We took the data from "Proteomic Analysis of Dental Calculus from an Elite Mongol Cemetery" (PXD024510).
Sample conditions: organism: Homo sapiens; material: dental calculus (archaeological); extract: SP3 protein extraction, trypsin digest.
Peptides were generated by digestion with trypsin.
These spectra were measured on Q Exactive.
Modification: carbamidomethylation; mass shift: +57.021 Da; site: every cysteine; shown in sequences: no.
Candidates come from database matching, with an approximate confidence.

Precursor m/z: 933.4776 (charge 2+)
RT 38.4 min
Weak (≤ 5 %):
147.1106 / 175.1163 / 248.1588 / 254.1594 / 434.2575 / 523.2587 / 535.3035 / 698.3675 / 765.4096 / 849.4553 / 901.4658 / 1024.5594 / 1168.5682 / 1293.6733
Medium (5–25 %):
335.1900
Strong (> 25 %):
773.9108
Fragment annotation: y1 = 147.11, y2 = 248.16, y3 = 335.19, y4 = 434.26, y5 = 535.30, y6 = 698.37, y10 = 1024.56, y15^2+ = 773.91, b12 = 1168.57, int(PR) = 254.16, int(PRPGD) = 523.26
Peptide call: FGDPRPGDVAGVYTVSTK, probability 0.99
Mods: none
Chemical formula: C83H128N22O27
Theoretical neutral mass: 1864.9319 Da
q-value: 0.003